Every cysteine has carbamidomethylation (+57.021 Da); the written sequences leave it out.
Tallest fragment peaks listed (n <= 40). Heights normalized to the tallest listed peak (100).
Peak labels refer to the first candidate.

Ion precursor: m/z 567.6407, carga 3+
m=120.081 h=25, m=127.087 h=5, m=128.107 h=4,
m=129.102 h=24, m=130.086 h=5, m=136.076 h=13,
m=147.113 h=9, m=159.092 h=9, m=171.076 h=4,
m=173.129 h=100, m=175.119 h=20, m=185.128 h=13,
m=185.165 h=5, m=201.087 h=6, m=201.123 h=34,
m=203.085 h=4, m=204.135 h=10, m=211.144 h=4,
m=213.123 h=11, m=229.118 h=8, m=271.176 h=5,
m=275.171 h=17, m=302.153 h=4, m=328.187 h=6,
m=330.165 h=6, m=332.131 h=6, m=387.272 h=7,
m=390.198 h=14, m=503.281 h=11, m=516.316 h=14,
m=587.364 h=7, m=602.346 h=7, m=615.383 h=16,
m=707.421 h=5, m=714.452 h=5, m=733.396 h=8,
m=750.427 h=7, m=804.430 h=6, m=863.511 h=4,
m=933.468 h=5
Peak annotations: 175.119 [y1] | 271.176 [y2-NH3] | 387.272 [y3] | 516.316 [y4] | 615.383 [y5] | 714.452 [y6]
Proposed sequence: LKEDAVSDEVVEVIR
How sure: 0.90
Theoretical neutral mass: 1699.8992 Da | Precursor error: +0.6 ppm | Matched intensity: 14% | Bonds covered: 5 of 14 | Observed mass: 1699.900 Da
Probable co-eluting peptide: SLEAMVIDAGK/2 at m/z 567.30, with 147.113 [y1] | 201.123 [b2] | 204.135 [y2] | 275.171 [y3] | 330.165 [b3] | 390.198 [y4] | 503.281 [y5] | 733.396 [y7] | 804.430 [y8] | 933.468 [y9]

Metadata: Protease for the digest: trypsin. Ion dissociation was performed by HCD.